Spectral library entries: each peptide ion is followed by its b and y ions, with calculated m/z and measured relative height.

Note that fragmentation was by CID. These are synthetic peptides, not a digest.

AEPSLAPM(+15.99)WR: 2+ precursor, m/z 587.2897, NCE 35
175.119 / 1 <y1> | 201.087 / 7 <b2> | 298.140 / 2 <b3> | 361.198 / 2 <y2> | 385.172 / 3 <b4> | 395.207 / 1 <y6++> | 438.723 / 1 <y7++> | 487.250 / 1000 <y8++>
498.256 / 44 <b5> | 508.234 / 2 <y3> | 551.771 / 7 <y9++> | 569.293 / 87 <b6> | 605.286 / 95 <y4> | 666.346 / 1 <b7> | 676.324 / 78 <y5> | 789.408 / 12 <y6>
813.381 / 2 <b8> | 876.440 / 5 <y7> | 973.492 / 32 <y8> | 999.460 / 3 <b9>

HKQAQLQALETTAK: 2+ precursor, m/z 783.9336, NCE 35
266.161 / 147 <b2> | 319.198 / 31 <y3> | 367.208 / 26 <y7++> | 394.220 / 73 <b3> | 420.245 / 190 <y4> | 431.237 / 10 <y8++> | 453.251 / 21 <b8++> | 465.257 / 98 <b4>
549.288 / 191 <y5> | 551.809 / 60 <y10++> | 574.315 / 16 <b10++> | 587.327 / 38 <y11++> | 593.315 / 125 <b5> | 624.838 / 37 <b11++> | 651.357 / 91 <y12++> | 662.372 / 173 <y6>
675.362 / 61 <b12++> | 706.399 / 294 <b6> | 710.881 / 248 <b13++> | 715.404 / 728 <y13++> | 733.409 / 243 <y7> | 834.458 / 139 <b7> | 861.468 / 175 <y8> | 905.495 / 124 <b8>
974.552 / 225 <y9> | 1018.579 / 144 <b9> | 1102.610 / 137 <y10> | 1147.622 / 219 <b10> | 1173.647 / 553 <y11> | 1248.670 / 65 <b11> | 1301.706 / 1000 <y12> | 1349.717 / 46 <b12>
1420.754 / 43 <b13> | 1429.801 / 26 <y13>

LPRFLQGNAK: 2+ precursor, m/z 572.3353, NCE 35
211.144 / 15 <b2> | 218.150 / 60 <y2> | 259.140 / 9 <y5++> | 314.202 / 16 <b5++> | 332.193 / 140 <y3> | 367.245 / 58 <b3> | 378.232 / 6 <b6++> | 389.214 / 140 <y4>
389.216 / 140 <y7++> | 463.764 / 60 <b8++> | 467.267 / 119 <y8++> | 499.283 / 187 <b9++> | 514.314 / 1000 <b4> | 515.793 / 342 <y9++> | 517.273 / 68 <y5> | 627.398 / 162 <b5>
630.357 / 51 <y6> | 755.456 / 344 <b6> | 777.425 / 113 <y7> | 812.478 / 398 <b7> | 926.521 / 232 <b8> | 933.526 / 28 <y8> | 997.558 / 510 <b9> | 1030.579 / 14 <y9>

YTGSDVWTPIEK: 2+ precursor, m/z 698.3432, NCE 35
265.118 / 117 <b2> | 276.155 / 32 <y2> | 322.140 / 9 <b3> | 387.213 / 2 <y6++> | 389.239 / 13 <y3> | 409.172 / 34 <b4> | 436.747 / 3 <y7++> | 486.292 / 711 <y4>
494.261 / 3 <y8++> | 524.199 / 132 <b5> | 566.288 / 19 <y10++> | 587.340 / 618 <y5> | 616.812 / 64 <y11++> | 623.267 / 267 <b6> | 773.419 / 1000 <y6> | 809.346 / 207 <b7>
872.488 / 251 <y7> | 910.394 / 240 <b8> | 987.515 / 195 <y8> | 1007.447 / 4 <b9> | 1074.547 / 90 <y9> | 1120.531 / 39 <b10> | 1131.568 / 674 <y10> | 1232.616 / 34 <y11>
1249.573 / 68 <b11>

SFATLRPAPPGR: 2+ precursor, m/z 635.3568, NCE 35
232.140 / 6 <y2> | 235.108 / 83 <b2> | 297.672 / 17 <y6++> | 306.145 / 52 <b3> | 329.193 / 35 <y3> | 338.692 / 4 <b6++> | 375.722 / 26 <y7++> | 387.219 / 16 <b7++>
407.193 / 96 <b4> | 422.737 / 33 <b8++> | 426.246 / 248 <y4> | 432.264 / 74 <y8++> | 471.264 / 24 <b9++> | 482.788 / 35 <y9++> | 497.283 / 52 <y5> | 518.307 / 81 <y10++>
519.790 / 36 <b10++> | 520.277 / 55 <b5> | 548.301 / 16 <b11++> | 594.336 / 1000 <y6> | 676.378 / 361 <b6> | 750.437 / 22 <y7> | 773.430 / 21 <b7> | 844.468 / 351 <b8>
863.521 / 18 <y8> | 941.520 / 62 <b9> | 964.569 / 7 <y9> | 1035.606 / 3 <y10> | 1038.573 / 2 <b10> | 1095.595 / 233 <b11>

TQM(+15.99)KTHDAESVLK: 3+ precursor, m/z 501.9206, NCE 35
147.113 / 67 <y1> | 180.136 / 9 <y3++> | 230.114 / 196 <b2> | 253.126 / 15 <b4++> | 260.197 / 60 <y2> | 288.174 / 9 <y5++> | 323.692 / 21 <y6++> | 359.265 / 38 <y3>
372.179 / 133 <b6++> | 377.149 / 43 <b3> | 381.206 / 15 <y7++> | 429.692 / 315 <b7++> | 449.735 / 149 <y8++> | 465.211 / 83 <b8++> | 500.259 / 2 <y9++> | 505.244 / 3 <b4>
529.732 / 57 <b9++> | 564.306 / 143 <y10++> | 573.248 / 103 <b10++> | 575.340 / 75 <y5> | 606.292 / 233 <b5> | 622.782 / 274 <b11++> | 637.824 / 1000 <y11++> | 646.377 / 272 <y6>
679.324 / 284 <b12++> | 743.350 / 55 <b6> | 761.404 / 318 <y7> | 858.377 / 4 <b7> | 898.463 / 15 <y8> | 929.415 / 7 <b8> | 999.511 / 25 <y9> | 1058.457 / 3 <b9>
1244.558 / 16 <b11>

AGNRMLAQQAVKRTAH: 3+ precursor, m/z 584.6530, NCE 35
156.077 / 2 <y1> | 200.109 / 22 <b4++> | 227.114 / 20 <y2> | 242.635 / 18 <y4++> | 243.109 / 6 <b3> | 306.682 / 10 <y5++> | 322.171 / 4 <b6++> | 328.162 / 20 <y3>
356.217 / 55 <y6++> | 357.689 / 42 <b7++> | 391.735 / 58 <y7++> | 399.210 / 54 <b4> | 421.719 / 87 <b8++> | 455.764 / 50 <y8++> | 484.263 / 97 <y4> | 485.748 / 224 <b9++>
519.794 / 97 <y9++> | 521.267 / 157 <b10++> | 530.250 / 67 <b5> | 555.312 / 135 <y10++> | 570.801 / 253 <b11++> | 611.854 / 16 <y11++> | 612.358 / 282 <y5> | 643.334 / 138 <b6>
677.375 / 86 <y12++> | 711.426 / 291 <y6> | 712.899 / 188 <b13++> | 714.372 / 239 <b7> | 755.425 / 53 <y13++> | 763.423 / 56 <b14++> | 782.463 / 283 <y7> | 798.941 / 1000 <b15++>
840.957 / 24 <y15++> | 842.430 / 179 <b8> | 910.522 / 76 <y8> | 970.489 / 66 <b9> | 1038.580 / 5 <y9> | 1041.526 / 68 <b10> | 1109.617 / 6 <y10> | 1140.594 / 39 <b11>

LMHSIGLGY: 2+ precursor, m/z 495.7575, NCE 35
182.081 / 301 <y1> | 235.115 / 1 <b4++> | 239.103 / 673 <y2> | 245.132 / 9 <b2> | 320.168 / 3 <b6++> | 352.187 / 46 <y3> | 376.710 / 14 <b7++> | 382.191 / 78 <b3>
405.221 / 63 <b8++> | 409.208 / 125 <y4> | 439.215 / 6 <y8++> | 469.223 / 51 <b4> | 522.292 / 32 <y5> | 582.307 / 147 <b5> | 609.324 / 40 <y6> | 639.328 / 124 <b6>
746.383 / 54 <y7> | 752.412 / 1000 <b7> | 809.434 / 491 <b8> | 877.424 / 18 <y8>

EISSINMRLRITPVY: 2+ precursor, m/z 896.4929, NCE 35
281.150 / 12 <y2> | 330.166 / 20 <b3> | 378.202 / 103 <y3> | 417.198 / 13 <b4> | 431.263 / 2 <y7++> | 466.237 / 26 <b8++> | 479.250 / 45 <y4> | 509.314 / 7 <y8++>
530.282 / 9 <b5> | 574.834 / 32 <y9++> | 592.334 / 58 <y5> | 600.830 / 247 <b10++> | 631.856 / 39 <y10++> | 644.325 / 25 <b6> | 657.372 / 63 <b11++> | 688.398 / 58 <y11++>
707.895 / 117 <b12++> | 731.914 / 74 <y12++> | 748.435 / 143 <y6> | 756.422 / 40 <b13++> | 775.365 / 241 <b7> | 775.430 / 241 <y13++> | 805.956 / 710 <b14++> | 831.972 / 1000 <y14++>
861.519 / 151 <y7> | 931.467 / 84 <b8> | 1017.620 / 65 <y8> | 1044.551 / 37 <b9> | 1148.661 / 27 <y9> | 1200.652 / 20 <b10> | 1262.704 / 24 <y10> | 1313.736 / 6 <b11>
1375.788 / 3 <y11> | 1414.783 / 2 <b12> | 1462.820 / 27 <y12> | 1511.836 / 2 <b13> | 1549.852 / 5 <y13> | 1610.905 / 1 <b14> | 1662.936 / 1 <y14>

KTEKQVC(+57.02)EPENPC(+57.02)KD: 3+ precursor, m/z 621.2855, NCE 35
230.150 / 16 <b2> | 244.147 / 13 <b4++> | 260.115 / 16 <y4++> | 262.140 / 85 <y2> | 308.177 / 2 <b5++> | 317.137 / 3 <y5++> | 357.711 / 17 <b6++> | 359.193 / 30 <b3>
381.658 / 8 <y6++> | 422.170 / 27 <y3> | 430.184 / 349 <y7++> | 437.726 / 49 <b7++> | 487.287 / 76 <b4> | 494.706 / 72 <y8++> | 502.247 / 194 <b8++> | 519.223 / 295 <y4>
550.774 / 43 <b9++> | 574.721 / 42 <y9++> | 615.295 / 98 <b10++> | 615.346 / 98 <b5> | 633.266 / 152 <y5> | 672.317 / 324 <b11++> | 688.284 / 15 <y11++> | 714.414 / 67 <b6>
720.843 / 52 <b12++> | 752.332 / 82 <y12++> | 762.309 / 45 <y6> | 800.858 / 536 <b13++> | 816.853 / 148 <y13++> | 859.361 / 696 <y7> | 864.906 / 109 <b14++> | 867.377 / 1000 <y14++>
874.445 / 29 <b7> | 988.404 / 105 <y8> | 1003.488 / 187 <b8> | 1100.541 / 3 <b9> | 1148.435 / 43 <y9> | 1229.583 / 7 <b10> | 1247.503 / 14 <y10> | 1343.626 / 3 <b11>
1375.562 / 7 <y11>

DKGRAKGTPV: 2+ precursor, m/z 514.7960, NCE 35
215.139 / 72 <y2> | 244.129 / 46 <b2> | 251.155 / 15 <y5++> | 301.151 / 50 <b3> | 316.187 / 27 <y3> | 357.206 / 58 <b7++> | 373.208 / 25 <y4> | 393.235 / 32 <y8++>
407.730 / 64 <b8++> | 456.257 / 1000 <b9++> | 501.303 / 573 <y5> | 528.289 / 91 <b5> | 572.340 / 49 <y6> | 656.384 / 104 <b6> | 713.405 / 291 <b7> | 728.441 / 24 <y7>
785.463 / 55 <y8> | 814.453 / 39 <b8> | 911.506 / 64 <b9> | 913.558 / 34 <y9>

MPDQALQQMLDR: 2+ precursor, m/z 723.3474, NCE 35
229.101 / 48 <b2> | 290.146 / 179 <y2> | 344.127 / 94 <b3> | 403.230 / 199 <y3> | 452.239 / 24 <y7++> | 472.186 / 124 <b4> | 534.270 / 391 <y4> | 543.223 / 237 <b5>
609.301 / 101 <y10++> | 656.307 / 217 <b6> | 657.827 / 1000 <y11++> | 662.329 / 552 <y5> | 784.366 / 201 <b7> | 790.388 / 663 <y6> | 903.472 / 817 <y7> | 912.424 / 145 <b8>
974.509 / 640 <y8> | 1043.465 / 102 <b9> | 1102.567 / 284 <y9> | 1156.549 / 146 <b10> | 1217.594 / 241 <y10> | 1271.576 / 168 <b11> | 1314.647 / 88 <y11>